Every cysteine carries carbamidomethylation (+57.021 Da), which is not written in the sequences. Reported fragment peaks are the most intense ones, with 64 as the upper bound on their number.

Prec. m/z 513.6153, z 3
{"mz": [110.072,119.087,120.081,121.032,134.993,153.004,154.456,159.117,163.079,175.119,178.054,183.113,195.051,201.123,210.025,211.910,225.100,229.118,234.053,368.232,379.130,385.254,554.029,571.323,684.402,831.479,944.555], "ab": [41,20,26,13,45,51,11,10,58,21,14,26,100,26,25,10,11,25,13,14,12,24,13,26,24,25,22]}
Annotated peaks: y(1) +R (175.119) | y(3) +PI (385.254) | y(5) +GE (571.323) | y(6) +L (684.402) | y(7) +F (831.479) | y(8) +L (944.555) | b(2) +LD (229.118) | y(3)-NH3 (368.232) | a(2) (201.123) | Imm-H (110.072) | Imm-F (120.081)
Assignment: LDAASHLFLGEPIR
Est. probability: 99%
Mass error: -0.8 ppm | Intensity explained: 39% | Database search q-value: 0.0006 | Order not fixed by the main ion series: L1-D2, A3-H6, G10-E11, P12-I13

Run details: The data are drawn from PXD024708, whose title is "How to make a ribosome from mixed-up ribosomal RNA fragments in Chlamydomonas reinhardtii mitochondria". The sample comes from Chlamydomonas reinhardtii. Proteins were subjected to digestion with trypsin. The mass spectrometer was Q Exactive.